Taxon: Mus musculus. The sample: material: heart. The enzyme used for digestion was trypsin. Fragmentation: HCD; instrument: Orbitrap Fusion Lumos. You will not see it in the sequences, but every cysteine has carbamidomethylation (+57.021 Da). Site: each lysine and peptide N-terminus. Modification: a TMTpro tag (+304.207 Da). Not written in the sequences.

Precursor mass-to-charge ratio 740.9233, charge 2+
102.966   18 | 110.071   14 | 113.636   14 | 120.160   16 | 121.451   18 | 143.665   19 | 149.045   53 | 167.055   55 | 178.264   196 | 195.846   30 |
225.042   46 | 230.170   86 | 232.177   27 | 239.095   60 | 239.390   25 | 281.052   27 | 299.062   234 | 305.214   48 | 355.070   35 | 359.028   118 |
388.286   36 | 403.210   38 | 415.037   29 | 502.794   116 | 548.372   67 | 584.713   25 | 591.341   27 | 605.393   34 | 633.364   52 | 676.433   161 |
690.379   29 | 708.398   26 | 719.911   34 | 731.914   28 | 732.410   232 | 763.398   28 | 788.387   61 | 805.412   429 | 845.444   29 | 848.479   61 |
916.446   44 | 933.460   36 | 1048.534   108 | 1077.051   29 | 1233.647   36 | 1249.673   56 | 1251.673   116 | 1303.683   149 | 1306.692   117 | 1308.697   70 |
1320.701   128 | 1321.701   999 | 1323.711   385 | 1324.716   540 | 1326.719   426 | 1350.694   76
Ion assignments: y_2 +PK 548.372 | y_3 +G 605.393 | y_4 +A 676.433 | y_6 +GD 848.479 | y_7 2+ +R 502.794 | b_3 +GDR 633.364 | b_4 +G 690.379 | b_5 +D 805.412 | b_5 2+ 403.210 | b_5-NH3 788.387 | b_7-NH3 916.446 | prec-H2O 2+ 731.914 | prec-NH3 2+ 732.410 | cleaved tag 305.214
Match: GDRGDAGPK - 0.99
Molecular formula: C50[13C]14H107N15[15N]4O20
Precursor mass error: +2.0 ppm
Explained intensity: 23%
Bond coverage: 6 of 8
Observed mass: 1479.832 Da